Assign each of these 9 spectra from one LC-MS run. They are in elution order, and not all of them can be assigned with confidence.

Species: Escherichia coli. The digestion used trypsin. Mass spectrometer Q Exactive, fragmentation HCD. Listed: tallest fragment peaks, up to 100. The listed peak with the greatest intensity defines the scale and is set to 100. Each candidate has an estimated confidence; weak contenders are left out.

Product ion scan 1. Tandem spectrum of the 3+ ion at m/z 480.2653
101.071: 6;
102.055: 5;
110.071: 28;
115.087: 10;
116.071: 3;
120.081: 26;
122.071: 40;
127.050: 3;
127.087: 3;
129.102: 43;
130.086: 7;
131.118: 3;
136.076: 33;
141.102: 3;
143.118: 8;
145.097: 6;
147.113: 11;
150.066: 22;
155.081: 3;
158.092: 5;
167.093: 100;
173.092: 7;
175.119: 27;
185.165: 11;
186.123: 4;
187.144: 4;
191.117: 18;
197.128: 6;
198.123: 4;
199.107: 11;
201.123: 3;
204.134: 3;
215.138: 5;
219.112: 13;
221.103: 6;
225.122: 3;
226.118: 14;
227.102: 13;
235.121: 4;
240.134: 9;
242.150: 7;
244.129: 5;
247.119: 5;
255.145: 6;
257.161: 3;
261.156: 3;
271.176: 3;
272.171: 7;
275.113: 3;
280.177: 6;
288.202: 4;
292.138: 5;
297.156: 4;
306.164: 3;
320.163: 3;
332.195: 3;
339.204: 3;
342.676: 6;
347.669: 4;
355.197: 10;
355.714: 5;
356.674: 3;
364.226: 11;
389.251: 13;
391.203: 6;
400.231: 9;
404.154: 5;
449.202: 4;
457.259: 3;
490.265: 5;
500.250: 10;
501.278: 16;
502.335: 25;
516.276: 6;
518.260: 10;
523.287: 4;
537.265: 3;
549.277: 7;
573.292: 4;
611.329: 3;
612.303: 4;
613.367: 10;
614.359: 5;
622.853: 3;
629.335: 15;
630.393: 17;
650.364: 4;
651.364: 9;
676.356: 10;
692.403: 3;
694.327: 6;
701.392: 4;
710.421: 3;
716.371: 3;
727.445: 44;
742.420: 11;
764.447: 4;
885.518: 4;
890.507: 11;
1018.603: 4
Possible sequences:
- [Carbamidomethyl]-HPEKYPQLTIR	0.50
- H[Carbamidomethyl]PEKYPQLTIR	0.15
- something unlisted	0.35
The fragments leave the site open.
Fragment assignments (first sequence): 167.093 a1; 727.445 y6; 136.076 imm Y; 110.071 imm H; 175.119 y1; 502.335 y4; 630.393 y5; 389.251 y3; 364.226 y6^2; 890.507 y7; 355.197 int(PEK); 613.367 y5-NH3; 518.260 int(PEKY); 549.277 b4; 694.327 b5-H2O; 101.071 imm Q; 158.092 y1-NH3; 355.714 y6-NH3^2; 292.138 b2; 102.055 imm E; 347.669 b5-H2O^2; 1018.603 y8; 288.202 y2; 186.123 y3-H2O^2; 339.204 int(PQL); 356.674 b5^2; 622.853 y10^2; 271.176 y2-NH3; 710.421 y6-NH3

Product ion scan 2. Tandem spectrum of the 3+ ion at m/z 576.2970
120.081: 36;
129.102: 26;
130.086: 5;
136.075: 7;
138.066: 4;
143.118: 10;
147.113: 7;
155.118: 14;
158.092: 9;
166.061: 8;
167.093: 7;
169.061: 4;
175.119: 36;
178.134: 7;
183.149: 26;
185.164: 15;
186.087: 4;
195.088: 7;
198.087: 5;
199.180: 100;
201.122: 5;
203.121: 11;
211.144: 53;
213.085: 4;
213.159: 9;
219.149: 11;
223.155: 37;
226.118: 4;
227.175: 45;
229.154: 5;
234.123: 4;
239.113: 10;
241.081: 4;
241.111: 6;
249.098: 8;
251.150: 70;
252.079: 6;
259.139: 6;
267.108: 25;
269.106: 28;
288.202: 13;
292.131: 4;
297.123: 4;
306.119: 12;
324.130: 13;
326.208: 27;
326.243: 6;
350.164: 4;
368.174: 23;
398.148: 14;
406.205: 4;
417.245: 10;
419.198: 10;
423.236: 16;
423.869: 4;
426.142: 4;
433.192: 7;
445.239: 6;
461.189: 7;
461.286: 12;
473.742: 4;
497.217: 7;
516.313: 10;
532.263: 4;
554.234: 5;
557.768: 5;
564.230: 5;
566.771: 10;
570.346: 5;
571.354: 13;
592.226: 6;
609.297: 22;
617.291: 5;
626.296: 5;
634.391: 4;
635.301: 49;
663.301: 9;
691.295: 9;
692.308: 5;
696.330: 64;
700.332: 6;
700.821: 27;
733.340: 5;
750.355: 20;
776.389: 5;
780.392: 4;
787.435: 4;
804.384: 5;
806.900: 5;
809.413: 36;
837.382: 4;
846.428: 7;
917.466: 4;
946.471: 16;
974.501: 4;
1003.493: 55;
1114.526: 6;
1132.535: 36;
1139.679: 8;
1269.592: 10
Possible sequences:
- IIVMHEGHLSGEFTR at M+1	0.99
Elemental formula: C76H120N22O22S; Calculated mass: 1724.8668 Da; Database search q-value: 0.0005; Order not fixed by the main ion series: G11-E12, F13-T14
Fragment assignments: 199.180 a2; 251.150 int(HL); 696.330 y6; 1003.493 y9; 635.301 y11^2; 227.175 b2; 223.155 int(HL-CO); 175.119 y1; 809.413 y7; 1132.535 y10; 120.081 imm F; 269.106 int(MH); 700.821 y12^2; 267.108 int(HE); 368.174 int(VMH); 609.297 y5; 750.355 y13^2; 423.236 y3; 946.471 y8; 185.164 int(IV-CO); 398.148 int(MHE); 324.130 int(HEG); 306.119 int(HEG-H2O); 1269.592 y11; 239.113 int(HE-CO); 566.771 y10^2; 158.092 y1-NH3; 213.159 int(IV); 249.098 int(HE-H2O); 195.088 int(GH); 167.093 int(GH-CO); 461.189 int(HEGH); 497.217 int(VMHE); 1114.526 y10-H2O; 259.139 y2-NH3; 241.111 int(MH-CO); 326.243 b3; 626.296 y11-H2O^2; 557.768 y10-H2O^2; 806.900 y14^2; 776.389 b14^2; 692.308 y12-NH3^2; 201.122 int(LS); 406.205 y3-NH3; 917.466 b8; 473.742 y8^2

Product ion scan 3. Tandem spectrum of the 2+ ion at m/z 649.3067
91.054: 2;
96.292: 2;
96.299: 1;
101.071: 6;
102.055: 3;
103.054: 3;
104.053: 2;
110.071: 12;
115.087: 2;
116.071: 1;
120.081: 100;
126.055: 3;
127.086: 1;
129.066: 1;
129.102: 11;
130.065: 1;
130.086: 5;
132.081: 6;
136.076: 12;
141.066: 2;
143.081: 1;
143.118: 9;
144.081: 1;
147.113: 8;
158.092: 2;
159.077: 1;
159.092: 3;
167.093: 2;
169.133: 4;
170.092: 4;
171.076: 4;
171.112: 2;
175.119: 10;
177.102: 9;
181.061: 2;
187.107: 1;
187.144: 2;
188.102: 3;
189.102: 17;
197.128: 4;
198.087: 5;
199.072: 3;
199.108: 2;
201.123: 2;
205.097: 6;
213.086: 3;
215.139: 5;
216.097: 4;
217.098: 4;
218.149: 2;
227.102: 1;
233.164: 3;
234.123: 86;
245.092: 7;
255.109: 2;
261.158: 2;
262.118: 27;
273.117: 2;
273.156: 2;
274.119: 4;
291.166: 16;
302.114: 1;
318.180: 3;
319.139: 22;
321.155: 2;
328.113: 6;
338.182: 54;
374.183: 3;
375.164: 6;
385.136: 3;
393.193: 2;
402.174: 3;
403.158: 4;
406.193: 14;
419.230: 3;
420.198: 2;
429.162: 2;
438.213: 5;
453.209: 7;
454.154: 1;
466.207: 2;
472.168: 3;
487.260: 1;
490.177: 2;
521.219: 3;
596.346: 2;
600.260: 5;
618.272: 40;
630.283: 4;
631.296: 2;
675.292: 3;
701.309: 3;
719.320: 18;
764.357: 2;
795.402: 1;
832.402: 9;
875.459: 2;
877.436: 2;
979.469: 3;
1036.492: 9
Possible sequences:
- [Carbamidomethyl]-GFGFITPDDGSK	0.70
- something unlisted	0.30
Fragment assignments: 120.081 imm F; 234.123 a2; 618.272 y6; 262.118 b2; 319.139 b3; 719.320 y7; 291.166 y3; 406.193 y4; 129.102 y1-H2O; 177.102 int(FG-CO); 832.402 y8; 1036.492 y10; 147.113 y1; 205.097 int(FG); 328.113 int(PDD); 600.260 y6-H2O; 130.086 y1-NH3; 438.213 a4; 215.139 int(IT); 197.128 int(IT-H2O); 521.219 y5; 701.309 y7-H2O; 472.168 int(PDDGS); 233.164 int(FI-CO); 213.086 int(PD); 318.180 int(GFI); 419.230 int(GFIT); 979.469 y9; 385.136 int(PDDG); 429.162 int(TPDD); 171.112 int(TP-CO); 466.207 b4; 261.158 int(FI); 199.108 int(TP); 187.144 int(IT-CO); 273.156 y3-H2O

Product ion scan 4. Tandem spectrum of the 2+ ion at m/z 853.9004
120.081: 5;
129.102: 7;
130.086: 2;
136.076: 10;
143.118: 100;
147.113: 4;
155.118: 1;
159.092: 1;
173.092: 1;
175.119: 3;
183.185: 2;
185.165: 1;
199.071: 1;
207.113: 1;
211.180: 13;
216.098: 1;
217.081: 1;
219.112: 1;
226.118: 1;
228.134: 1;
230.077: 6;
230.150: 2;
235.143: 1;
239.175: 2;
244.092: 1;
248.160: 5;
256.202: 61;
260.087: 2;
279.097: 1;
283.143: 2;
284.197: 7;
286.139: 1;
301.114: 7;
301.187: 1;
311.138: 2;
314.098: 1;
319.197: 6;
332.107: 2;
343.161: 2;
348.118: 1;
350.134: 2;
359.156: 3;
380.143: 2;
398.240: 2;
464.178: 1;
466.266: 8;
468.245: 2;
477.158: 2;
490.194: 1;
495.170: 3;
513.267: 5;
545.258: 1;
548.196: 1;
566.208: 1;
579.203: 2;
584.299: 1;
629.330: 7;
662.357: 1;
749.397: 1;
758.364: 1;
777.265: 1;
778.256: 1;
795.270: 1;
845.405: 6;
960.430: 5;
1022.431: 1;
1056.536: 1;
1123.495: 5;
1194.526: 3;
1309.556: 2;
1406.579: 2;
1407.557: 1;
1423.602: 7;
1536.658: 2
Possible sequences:
- [Carbamidomethyl]-LINDAYDSEYFATK	0.70
- something unlisted	0.30
Fragment assignments: 143.118 a1; 256.202 a2; 136.076 imm Y; 466.266 y4; 129.102 y1-H2O; 284.197 b2; 629.330 y5; 1423.602 y12; 301.114 int(NDA); 319.197 y3; 230.077 int(ND); 845.405 y7; 248.160 y2; 513.267 b4; 120.081 imm F; 960.430 y8; 1123.495 y9; 147.113 y1; 1194.526 y10; 495.170 int(YDSE); 130.086 y1-NH3; 283.143 int(YF-CO); 380.143 int(SEY); 1309.556 y11; 230.150 y2-H2O; 343.161 int(IND); 398.240 b3; 332.107 int(DSE); 311.138 int(YF); 1406.579 y12-NH3; 350.134 int(DAY); 314.098 int(DSE-H2O); 464.178 int(NDAY); 217.081 int(SE); 219.112 int(FA); 279.097 int(YD); 301.187 y3-H2O; 199.071 int(SE-H2O); 228.134 int(IN); 173.092 int(AT); 584.299 b5

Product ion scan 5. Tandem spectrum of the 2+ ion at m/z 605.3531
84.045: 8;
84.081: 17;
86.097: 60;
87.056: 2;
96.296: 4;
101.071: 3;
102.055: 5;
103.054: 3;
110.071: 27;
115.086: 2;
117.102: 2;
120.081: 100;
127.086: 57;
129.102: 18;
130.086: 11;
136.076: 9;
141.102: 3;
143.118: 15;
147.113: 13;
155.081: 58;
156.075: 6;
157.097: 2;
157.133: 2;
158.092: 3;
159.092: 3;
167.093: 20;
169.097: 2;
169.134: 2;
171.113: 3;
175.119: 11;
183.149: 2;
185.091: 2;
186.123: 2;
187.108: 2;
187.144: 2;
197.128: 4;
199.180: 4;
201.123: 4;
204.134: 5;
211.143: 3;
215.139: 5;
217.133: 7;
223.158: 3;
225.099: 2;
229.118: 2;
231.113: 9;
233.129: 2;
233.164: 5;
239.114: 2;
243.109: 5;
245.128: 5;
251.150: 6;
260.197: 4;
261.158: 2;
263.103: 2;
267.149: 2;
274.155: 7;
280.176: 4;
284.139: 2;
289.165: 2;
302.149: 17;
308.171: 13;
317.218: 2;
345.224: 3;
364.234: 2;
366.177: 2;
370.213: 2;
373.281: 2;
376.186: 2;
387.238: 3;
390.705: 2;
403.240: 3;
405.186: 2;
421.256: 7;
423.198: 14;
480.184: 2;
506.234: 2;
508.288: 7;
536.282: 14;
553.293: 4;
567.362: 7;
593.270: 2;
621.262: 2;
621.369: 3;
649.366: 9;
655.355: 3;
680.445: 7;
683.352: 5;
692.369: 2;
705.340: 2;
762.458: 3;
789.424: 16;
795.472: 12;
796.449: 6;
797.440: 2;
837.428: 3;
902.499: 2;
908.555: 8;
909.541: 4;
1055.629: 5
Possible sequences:
- GPFIDLH[Carbamidomethyl]LLK	0.90
Elemental formula: C58H92N14O14; Calculated mass: 1208.6917 Da; Precursor error: -0.1 ppm; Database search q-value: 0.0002; Order not fixed by the main ion series: G1-P2
Fragment assignments: 120.081 imm F; 86.097 imm L/I; 155.081 b2; 127.086 a2; 110.071 imm H; 129.102 y1-H2O; 302.149 b3; 84.081 imm K-NH3; 423.198 int(DLH[Carbamidomethyl]); 536.282 int(IDLH[Carbamidomethyl]); 308.171 int(LH[Carbamidomethyl]); 147.113 y1; 795.472 y6; 130.086 y1-NH3; 908.555 y7; 217.133 int(PF-CO); 567.362 y4; 680.445 y5; 274.155 a3; 421.256 int(LH[Carbamidomethyl]L); 1055.629 y8; 245.128 int(PF); 233.164 int(FI-CO); 201.123 int(ID-CO); 260.197 y2; 280.176 int(LH[Carbamidomethyl]-CO); 837.428 b7; 373.281 y3; 229.118 int(ID); 376.186 int(FID); 284.139 b3-H2O; 261.158 int(FI)

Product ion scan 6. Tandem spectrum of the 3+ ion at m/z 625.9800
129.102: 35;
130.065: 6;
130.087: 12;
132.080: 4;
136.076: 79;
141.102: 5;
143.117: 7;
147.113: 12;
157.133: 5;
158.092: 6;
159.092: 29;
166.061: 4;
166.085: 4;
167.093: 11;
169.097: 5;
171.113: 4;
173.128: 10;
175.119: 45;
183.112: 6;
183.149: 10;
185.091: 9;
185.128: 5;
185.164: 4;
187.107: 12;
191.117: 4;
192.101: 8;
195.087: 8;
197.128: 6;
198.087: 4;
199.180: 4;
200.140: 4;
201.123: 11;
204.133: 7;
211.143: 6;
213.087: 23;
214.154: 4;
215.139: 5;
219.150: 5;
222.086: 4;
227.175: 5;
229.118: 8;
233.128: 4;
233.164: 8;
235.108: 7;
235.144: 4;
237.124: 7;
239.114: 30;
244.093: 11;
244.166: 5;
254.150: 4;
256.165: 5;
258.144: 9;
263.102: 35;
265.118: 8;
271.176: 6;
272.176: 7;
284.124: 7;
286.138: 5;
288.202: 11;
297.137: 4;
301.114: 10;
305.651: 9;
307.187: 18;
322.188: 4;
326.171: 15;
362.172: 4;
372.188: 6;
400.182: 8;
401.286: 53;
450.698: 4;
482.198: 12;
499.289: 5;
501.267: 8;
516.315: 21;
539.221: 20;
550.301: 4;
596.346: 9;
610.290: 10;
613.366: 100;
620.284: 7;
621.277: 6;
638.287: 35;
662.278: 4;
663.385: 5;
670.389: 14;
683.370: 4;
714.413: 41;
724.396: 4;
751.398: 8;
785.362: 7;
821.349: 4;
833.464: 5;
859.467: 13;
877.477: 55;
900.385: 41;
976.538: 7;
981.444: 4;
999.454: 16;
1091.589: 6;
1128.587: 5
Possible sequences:
- THN[Deamidated]QGVFDVYTPDILR	0.80
- THNQ[Deamidated]GVFDVYTPDILR	0.20
The fragments leave the site open.
Fragment assignments (first sequence): 613.366 y5; 136.076 imm Y; 877.477 y7; 401.286 y3; 175.119 y1; 714.413 y6; 900.385 b8; 638.287 b6; 263.102 int(FD); 239.114 b2; 213.087 int(PD); 516.315 y4; 539.221 b5; 307.187 y5^2; 999.454 b9; 326.171 int(PDI); 859.467 y7-H2O; 482.198 b4; 288.202 y2; 201.123 int(DI-CO); 244.093 int(N[Deamidated]Q); 610.290 a6; 301.114 int(N[Deamidated]QG); 185.091 int(PD-CO); 596.346 y5-NH3; 265.118 int(YT); 400.182 int(N[Deamidated]QGV); 229.118 int(DI); 237.124 int(YT-CO); 235.108 int(FD-CO); 976.538 y8; 785.362 b7; 620.284 b6-H2O; 271.176 y2-NH3; 158.092 y1-NH3; 227.175 int(IL); 499.289 y4-NH3; 450.698 b8^2; 362.172 int(VFD); 199.180 int(IL-CO); 981.444 b9-H2O

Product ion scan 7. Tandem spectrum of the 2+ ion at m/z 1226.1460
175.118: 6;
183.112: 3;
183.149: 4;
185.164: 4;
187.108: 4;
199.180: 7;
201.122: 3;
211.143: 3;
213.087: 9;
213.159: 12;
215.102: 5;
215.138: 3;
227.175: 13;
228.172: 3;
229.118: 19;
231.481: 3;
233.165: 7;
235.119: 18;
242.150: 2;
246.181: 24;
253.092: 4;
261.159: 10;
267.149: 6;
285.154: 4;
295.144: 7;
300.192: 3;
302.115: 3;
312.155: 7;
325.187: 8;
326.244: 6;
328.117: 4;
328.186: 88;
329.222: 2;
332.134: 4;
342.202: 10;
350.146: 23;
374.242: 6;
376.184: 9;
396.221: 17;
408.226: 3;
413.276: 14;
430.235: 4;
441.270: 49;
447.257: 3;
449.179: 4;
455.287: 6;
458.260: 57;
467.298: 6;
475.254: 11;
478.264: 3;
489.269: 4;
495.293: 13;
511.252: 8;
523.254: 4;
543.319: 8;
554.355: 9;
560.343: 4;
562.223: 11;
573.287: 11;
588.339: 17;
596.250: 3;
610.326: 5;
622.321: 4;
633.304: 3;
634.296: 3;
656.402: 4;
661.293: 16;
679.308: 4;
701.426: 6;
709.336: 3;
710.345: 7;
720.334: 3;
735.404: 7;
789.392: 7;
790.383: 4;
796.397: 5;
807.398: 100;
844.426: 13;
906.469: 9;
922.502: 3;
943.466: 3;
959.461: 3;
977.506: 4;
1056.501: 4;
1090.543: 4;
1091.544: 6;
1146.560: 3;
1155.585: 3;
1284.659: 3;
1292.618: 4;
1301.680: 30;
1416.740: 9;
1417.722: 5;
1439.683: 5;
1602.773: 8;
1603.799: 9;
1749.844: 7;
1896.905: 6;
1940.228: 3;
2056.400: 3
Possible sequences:
- IDVLIFFWDPLNAVPHDPDVK at M+1	0.99
Elemental formula: C118H172N26O31; Calculated mass: 2449.2682 Da; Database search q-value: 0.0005; Order not fixed by the main ion series: I1-D2, W8-D9, P10-L11, P18-D19, V20-K21
Fragment assignments: 807.398 y7; 328.186 b3; 458.260 y4; 441.270 b4; 1301.680 y12; 246.181 y2; 350.146 int(PHD); 229.118 b2; 235.119 int(PH); 396.221 int(PLNA); 661.293 int(PHDPDV); 413.276 a4; 495.293 int(PLNAV); 227.175 int(LI); 213.159 int(VL); 562.223 int(PHDPD); 573.287 y5; 261.159 int(IF); 906.469 y8; 554.355 b5; 213.087 int(DP); 325.187 int(PLN); 1602.773 y14; 710.345 y6; 295.144 int(FF); 789.392 y7-H2O; 199.180 int(LI-CO); 233.165 int(IF-CO); 312.155 int(PDV); 1749.844 y15; 326.244 int(VLI); 1091.544 y10; 374.242 int(LIF); 267.149 int(FF-CO); 1896.905 y16; 701.426 b6; 215.102 int(DV); 285.154 int(NAV); 253.092 int(HD); 185.164 int(VL-CO); 183.149 int(PL-CO); 187.108 int(DV-CO); 977.506 y9; 449.179 int(FWD); 300.192 a3; 1284.659 y12-NH3; 596.250 int(FFWD); 211.143 int(PL); 302.115 int(WD); 408.226 int(IFF); 201.122 a2; 228.172 y2-H2O

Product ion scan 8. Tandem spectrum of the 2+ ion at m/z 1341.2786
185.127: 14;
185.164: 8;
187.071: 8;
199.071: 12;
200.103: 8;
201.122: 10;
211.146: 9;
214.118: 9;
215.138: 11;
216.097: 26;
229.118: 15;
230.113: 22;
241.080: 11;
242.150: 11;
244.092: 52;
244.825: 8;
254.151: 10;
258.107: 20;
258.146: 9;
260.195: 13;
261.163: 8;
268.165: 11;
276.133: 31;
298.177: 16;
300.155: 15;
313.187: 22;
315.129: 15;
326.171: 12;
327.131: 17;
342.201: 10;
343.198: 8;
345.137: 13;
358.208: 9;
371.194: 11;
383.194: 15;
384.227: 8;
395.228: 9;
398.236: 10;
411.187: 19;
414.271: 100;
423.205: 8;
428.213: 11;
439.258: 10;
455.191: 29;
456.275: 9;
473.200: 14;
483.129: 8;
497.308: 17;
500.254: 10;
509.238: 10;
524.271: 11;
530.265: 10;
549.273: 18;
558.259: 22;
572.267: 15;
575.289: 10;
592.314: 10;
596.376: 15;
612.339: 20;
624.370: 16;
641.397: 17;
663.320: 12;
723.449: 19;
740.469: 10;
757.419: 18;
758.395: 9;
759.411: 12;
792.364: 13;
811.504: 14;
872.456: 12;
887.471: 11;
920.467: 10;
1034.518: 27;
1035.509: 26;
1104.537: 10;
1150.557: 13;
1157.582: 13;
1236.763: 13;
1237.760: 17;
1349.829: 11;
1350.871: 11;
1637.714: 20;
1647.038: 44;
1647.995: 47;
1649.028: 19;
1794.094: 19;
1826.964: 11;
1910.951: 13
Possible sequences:
- LAQEGLFQFPTVIGGVVLAVNIPGLK at M+1	0.99
Elemental formula: C127H206N30O33; Calculated mass: 2679.5364 Da; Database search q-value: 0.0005; Order not fixed by the main ion series: L1-A2, E4-L6, P10-V12, G14-L18, N21-I22, P23-G24, L25-K26
Fragment assignments: 414.271 y4; 1647.038 y17; 1034.518 b9; 313.187 b3; 612.339 b6; 723.449 y7-NH3; 1794.094 y18; 1237.760 y13 isotope; 641.397 y6; 298.177 int(PTV); 624.370 y6-NH3; 300.155 int(EGL); 315.129 int(QEG); 185.127 b2; 811.504 y8; 1236.763 y13; 260.195 y2; 759.411 b7; 268.165 int(IPG); 1349.829 y14; 428.213 int(QEGL); 887.471 b8; 740.469 y7; 214.118 int(GGV); 423.205 int(FQF)

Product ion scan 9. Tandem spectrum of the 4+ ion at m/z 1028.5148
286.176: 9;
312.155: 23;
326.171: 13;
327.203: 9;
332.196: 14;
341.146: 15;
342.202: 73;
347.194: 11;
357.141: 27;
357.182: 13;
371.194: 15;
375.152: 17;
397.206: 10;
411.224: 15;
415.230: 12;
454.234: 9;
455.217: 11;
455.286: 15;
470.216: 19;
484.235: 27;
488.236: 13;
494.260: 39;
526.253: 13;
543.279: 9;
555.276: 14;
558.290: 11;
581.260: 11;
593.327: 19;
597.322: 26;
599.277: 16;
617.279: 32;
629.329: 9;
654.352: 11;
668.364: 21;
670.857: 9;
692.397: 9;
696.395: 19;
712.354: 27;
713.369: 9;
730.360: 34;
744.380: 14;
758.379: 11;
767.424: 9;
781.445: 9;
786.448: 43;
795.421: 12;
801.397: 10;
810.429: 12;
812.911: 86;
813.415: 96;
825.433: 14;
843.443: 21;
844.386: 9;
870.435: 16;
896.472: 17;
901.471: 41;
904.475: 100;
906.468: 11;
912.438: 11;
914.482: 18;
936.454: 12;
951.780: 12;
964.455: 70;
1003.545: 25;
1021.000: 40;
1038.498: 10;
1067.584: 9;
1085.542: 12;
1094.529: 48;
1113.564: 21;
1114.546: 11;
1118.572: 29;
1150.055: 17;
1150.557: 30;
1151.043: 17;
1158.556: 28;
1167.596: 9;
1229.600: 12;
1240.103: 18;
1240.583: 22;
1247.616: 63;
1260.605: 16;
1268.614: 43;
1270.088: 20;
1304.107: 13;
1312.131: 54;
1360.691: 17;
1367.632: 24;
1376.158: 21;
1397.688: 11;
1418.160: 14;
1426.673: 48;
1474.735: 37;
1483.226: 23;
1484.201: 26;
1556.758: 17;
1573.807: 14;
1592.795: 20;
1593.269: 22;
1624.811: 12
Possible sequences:
- LDILQETIAFLTQSGYQFIGMDHFARPDDELAVAQR at M+2	0.60
- LDILQ[Deamidated]ETIAFLTQSGYQFIGMDHFARPDDELAVAQR at M+1	0.40
Either deamidation, or the instrument picked a heavier isotope.
Fragment assignments (first sequence): 813.415 y14^2 isotope; 812.911 y14^2; 342.202 b3; 964.455 y17^2; 1312.131 y23^2; 1426.673 y25^2; 1094.529 y19^2; 1268.614 y22^2; 786.448 y7; 901.471 y8; 1021.000 y18^2; 1150.557 y20-NH3^2 isotope; 1158.556 y20^2; 1367.632 y24-NH3^2; 1483.226 y26^2; 1376.158 y24^2; 1113.564 y10; 1240.103 y21^2; 1150.055 y20-NH3^2; 1556.758 y27^2; 870.435 y15^2; 455.286 b4; 371.194 int(LQE); 332.196 int(IAF); 744.380 y13^2; 1418.160 y25-NH3^2; 357.182 y3-NH3; 795.421 b7-H2O; 1624.811 y14; 1085.542 y19-H2O^2; 670.857 y12^2; 286.176 int(TIA)